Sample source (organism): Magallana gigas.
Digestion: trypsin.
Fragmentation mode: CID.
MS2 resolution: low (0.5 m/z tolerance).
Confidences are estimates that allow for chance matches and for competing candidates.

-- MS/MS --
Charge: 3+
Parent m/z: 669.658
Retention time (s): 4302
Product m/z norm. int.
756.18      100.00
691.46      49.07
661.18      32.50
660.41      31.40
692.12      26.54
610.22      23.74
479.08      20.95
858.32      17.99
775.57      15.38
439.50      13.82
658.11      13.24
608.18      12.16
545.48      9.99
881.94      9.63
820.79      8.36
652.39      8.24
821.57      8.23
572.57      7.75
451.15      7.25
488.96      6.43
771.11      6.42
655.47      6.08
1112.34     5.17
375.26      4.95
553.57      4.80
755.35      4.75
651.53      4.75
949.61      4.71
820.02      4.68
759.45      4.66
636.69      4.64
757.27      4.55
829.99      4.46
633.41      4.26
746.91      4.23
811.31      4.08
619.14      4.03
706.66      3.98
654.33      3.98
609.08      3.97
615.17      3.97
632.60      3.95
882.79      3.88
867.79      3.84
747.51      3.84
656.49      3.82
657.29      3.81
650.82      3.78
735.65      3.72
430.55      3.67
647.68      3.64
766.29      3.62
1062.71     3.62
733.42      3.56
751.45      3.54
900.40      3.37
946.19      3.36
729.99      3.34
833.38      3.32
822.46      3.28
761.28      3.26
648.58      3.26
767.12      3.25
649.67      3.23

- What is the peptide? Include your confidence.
  EYGFEYELVQYKWPR - 99%

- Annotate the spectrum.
  439.50  y6^2+
488.96  y7^2+
545.48  y8^2+
610.22  y9^2+
691.46  y10^2+
756.18  y11^2+
858.32  y13^2+
775.57  b12^2+
479.08  b4-H2O
608.18  b5-H2O
820.79  y12-H2O^2+ or y12-NH3^2+
609.08  b5-H2O iso1

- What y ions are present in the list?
  y6, y7, y8, y9, y10, y11 and y13.